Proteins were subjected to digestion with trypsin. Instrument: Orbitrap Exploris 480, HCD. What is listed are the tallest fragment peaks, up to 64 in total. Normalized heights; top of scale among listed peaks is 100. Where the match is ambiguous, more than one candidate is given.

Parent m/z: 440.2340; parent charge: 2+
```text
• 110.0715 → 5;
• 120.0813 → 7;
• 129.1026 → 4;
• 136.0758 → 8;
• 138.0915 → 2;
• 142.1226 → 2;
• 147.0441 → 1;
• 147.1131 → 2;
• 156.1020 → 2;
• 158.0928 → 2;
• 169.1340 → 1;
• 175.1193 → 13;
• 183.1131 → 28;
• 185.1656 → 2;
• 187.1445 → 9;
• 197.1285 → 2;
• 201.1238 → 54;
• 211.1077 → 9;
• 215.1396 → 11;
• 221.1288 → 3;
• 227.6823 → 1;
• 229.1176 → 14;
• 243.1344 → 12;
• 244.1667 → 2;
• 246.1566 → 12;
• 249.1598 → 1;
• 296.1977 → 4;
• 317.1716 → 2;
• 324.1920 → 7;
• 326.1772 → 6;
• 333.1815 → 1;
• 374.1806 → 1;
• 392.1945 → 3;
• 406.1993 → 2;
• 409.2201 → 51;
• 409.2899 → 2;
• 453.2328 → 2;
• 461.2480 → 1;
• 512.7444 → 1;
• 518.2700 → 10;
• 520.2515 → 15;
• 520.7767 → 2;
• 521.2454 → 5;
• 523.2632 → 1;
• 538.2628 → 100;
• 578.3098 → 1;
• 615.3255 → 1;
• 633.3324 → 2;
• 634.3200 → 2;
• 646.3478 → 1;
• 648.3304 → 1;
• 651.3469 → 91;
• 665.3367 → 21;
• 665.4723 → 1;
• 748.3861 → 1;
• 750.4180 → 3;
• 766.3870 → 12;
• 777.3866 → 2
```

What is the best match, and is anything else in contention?
EVIEYAR, probability 99%

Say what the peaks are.
immonium Y at 136.08; y1-NH3 at 158.09; y1 at 175.12; a2 at 201.12; b2-H2O at 211.11; int. IE-CO at 215.14; b2 at 229.12; int. IE at 243.13; y2 at 246.16; y5-H2O++ at 317.17; b3-H2O at 324.19; y5++ at 326.18; y3-NH3 at 392.19; int. IEY at 406.20; y3 at 409.22; b4-H2O at 453.23; y4-H2O at 520.25; y4 at 538.26; y5-H2O at 633.33; y5 at 651.35; y6 at 750.42

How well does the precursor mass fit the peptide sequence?
Computed m/z 440.2322, giving +4.2 ppm error.

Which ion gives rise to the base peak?
It is y4 at m/z 538.2628: the last 4 residues (EYAR), charge 1+.

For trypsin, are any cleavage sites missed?
Missed cleavages: none.